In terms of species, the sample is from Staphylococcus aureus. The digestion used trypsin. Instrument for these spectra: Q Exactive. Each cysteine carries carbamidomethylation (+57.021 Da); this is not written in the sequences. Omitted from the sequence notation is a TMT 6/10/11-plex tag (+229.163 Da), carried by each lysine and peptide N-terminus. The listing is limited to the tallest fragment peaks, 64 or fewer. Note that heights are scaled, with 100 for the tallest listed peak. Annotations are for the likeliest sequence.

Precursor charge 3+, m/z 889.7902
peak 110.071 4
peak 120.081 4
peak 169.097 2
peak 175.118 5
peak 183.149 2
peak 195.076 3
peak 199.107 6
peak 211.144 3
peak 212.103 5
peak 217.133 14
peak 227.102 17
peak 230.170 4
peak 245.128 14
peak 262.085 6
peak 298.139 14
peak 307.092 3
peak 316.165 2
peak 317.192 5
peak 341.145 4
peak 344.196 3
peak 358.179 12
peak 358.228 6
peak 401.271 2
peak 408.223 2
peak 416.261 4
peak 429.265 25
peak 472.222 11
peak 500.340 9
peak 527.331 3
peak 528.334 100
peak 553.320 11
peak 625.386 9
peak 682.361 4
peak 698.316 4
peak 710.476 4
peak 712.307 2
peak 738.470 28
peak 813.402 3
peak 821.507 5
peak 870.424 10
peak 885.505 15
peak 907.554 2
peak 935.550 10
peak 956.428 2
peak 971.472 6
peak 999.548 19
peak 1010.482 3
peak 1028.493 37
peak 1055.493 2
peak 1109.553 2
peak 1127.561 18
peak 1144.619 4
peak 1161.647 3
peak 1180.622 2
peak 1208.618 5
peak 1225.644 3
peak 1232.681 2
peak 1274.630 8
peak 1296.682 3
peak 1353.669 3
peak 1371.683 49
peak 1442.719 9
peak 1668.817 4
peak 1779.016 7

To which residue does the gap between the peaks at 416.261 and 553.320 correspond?
The observed gap, 137.059, agrees with the residue mass of histidine (H), 137.059.

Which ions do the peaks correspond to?
110.071,imm. H
120.081,imm. F
169.097,int. AP
175.118,y1+
183.149,int. PL-CO
199.107,int. PE-CO
211.144,int. PL
212.103,int. NP
217.133,int. PF-CO
227.102,int. PE
230.170,intact tag
245.128,int. PF
262.085,int. M(ox)N
298.139,int. PEA
316.165,int. APF
317.192,y3+
341.145,int. NPE
344.196,int. PFV
358.179,int. PLM(ox)
358.228,b1+
401.271,a2+
416.261,y4+
429.265,b2+
472.222,int. PLM(ox)N
500.340,a3+
528.334,b3+
553.320,y5+
625.386,b4+
682.361,y6+
698.316,int. PLM(ox)NPE
710.476,a5+
738.470,b5+
813.402,y7+
821.507,b6-CH4SO+
870.424,y8+
885.505,b6+
935.550,b7-CH4SO+
971.472,y9+
999.548,b7+
1010.482,y10-H2O+
1028.493,y10+
1109.553,y11-H2O+
1127.561,y11+
1161.647,b9-CH4SO+
1208.618,b9-NH3+
1225.644,b9+
1232.681,b10-CH4SO+
1274.630,y12+
1296.682,b10+
1353.669,y13-H2O+
1371.683,y13+
1442.719,y14+
1668.817,y16+

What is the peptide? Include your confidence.
QAVPLM(ox)NPEAPFVGTGMEHVAAR
Match probability: 99%
Lower-ranked matches: none

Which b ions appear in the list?
b1, b2, b3, b4, b5, b6, b7, b9 and b10.